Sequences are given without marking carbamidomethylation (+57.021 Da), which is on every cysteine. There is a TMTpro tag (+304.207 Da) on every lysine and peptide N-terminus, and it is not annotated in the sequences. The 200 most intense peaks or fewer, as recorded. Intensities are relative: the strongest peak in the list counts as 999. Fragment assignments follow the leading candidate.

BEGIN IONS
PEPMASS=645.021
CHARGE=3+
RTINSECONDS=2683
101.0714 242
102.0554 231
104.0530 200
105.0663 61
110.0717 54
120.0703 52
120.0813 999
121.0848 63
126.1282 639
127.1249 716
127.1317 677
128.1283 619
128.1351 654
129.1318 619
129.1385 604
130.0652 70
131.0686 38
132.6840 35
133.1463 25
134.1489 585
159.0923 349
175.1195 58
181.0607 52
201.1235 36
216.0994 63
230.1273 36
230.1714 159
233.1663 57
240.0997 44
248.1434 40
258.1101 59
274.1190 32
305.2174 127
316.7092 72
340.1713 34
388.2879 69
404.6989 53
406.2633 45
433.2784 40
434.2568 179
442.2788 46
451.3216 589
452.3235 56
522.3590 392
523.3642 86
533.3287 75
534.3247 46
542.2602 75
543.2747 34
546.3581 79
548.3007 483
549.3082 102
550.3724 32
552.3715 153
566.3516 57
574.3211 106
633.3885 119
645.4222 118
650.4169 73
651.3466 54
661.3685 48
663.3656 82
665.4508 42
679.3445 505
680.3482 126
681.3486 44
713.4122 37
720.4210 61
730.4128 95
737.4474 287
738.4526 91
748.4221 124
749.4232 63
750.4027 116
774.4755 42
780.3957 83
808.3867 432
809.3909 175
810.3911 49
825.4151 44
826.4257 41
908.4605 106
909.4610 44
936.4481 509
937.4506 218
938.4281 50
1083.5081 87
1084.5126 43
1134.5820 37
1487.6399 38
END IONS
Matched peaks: y1 at 451.3216 | y2 at 522.3590 | y3 at 650.4169 | y4 at 737.4474 | y10^2+ at 750.4027 | b1 at 434.2568 | b2 at 548.3007 | b3 at 679.3445 | b4 at 808.3867 | b5 at 936.4481 | b6 at 1083.5081 | y3-17 at 633.3885 | y4-17 at 720.4210 | a1 at 406.2633 | a3 at 651.3466 | a4 at 780.3957 | internal IS at 201.1235 | internal SQ at 216.0994 | internal EQ-18 at 240.0997 | internal EQ at 258.1101 | Q immonium at 101.0714 | E immonium at 102.0554 | M immonium at 104.0530 | F immonium at 120.0813 | tag ion at 305.2174 | tag reporter at 126.1282 | tag reporter at 127.1249 | tag reporter at 127.1317 | tag reporter at 128.1283 | tag reporter at 128.1351 | tag reporter at 129.1318 | tag reporter at 129.1385 | tag reporter at 133.1463 | tag reporter at 134.1489 | F immonium isotope at 121.0848 | y1 isotope at 452.3235 | y2 isotope at 523.3642 | b2 isotope at 549.3082 | b3 isotope at 680.3482 | b3 2nd isotope at 681.3486 | y4 isotope at 738.4526 | b4 isotope at 809.3909 | b4 2nd isotope at 810.3911 | b5 isotope at 937.4506 | b6 isotope at 1084.5126
Possible peptides:
  ENMEQFISQAK (99%)
Formula: C72[13C]14H139N17[15N]4O26S
Calculated monoisotopic mass: 1932.0272 Da
Share of listed intensity explained: 80%
Cleavages seen: 10 of 10
Observed mass: 1932.041 Da
Residues the ladder does not order: none

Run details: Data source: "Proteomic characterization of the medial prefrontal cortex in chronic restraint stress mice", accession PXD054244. Sample origin: Mus musculus. Sample conditions: material: medial prefrontal cortex. Protein cleavage by trypsin. Which instrument? Orbitrap Fusion Lumos.